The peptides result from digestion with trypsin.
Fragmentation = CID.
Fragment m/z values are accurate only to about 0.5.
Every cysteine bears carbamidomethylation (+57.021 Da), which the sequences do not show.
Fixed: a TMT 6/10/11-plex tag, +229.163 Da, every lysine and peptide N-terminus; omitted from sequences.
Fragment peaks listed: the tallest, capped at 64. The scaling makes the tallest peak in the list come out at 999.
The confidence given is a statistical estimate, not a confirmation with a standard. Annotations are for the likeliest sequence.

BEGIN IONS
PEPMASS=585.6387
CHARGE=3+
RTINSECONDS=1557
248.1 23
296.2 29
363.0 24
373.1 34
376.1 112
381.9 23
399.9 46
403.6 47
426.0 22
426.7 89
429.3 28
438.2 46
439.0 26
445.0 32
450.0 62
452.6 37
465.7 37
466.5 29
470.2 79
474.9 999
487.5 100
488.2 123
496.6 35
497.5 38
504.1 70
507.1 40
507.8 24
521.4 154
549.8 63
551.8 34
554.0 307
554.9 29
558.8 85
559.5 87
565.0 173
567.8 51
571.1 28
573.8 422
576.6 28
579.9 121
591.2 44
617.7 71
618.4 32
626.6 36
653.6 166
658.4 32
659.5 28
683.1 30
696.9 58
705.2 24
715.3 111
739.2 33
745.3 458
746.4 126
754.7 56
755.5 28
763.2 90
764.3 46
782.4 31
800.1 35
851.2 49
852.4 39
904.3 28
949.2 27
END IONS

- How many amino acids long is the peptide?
  Residue count: 15.

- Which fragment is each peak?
  363.0: y3; 450.0: y4; 521.4: y5; 763.2: y7; 949.2: y9; 474.9: y9^2+; 705.2: b5; 554.0: b9^2+; 653.6: b11^2+; 487.5: b8-18^2+; 579.9: parent-18^3+; 764.3: y7 isotope

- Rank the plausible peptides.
  TSTSVTSVNQASTSR, good, 85%

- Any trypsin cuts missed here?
  No.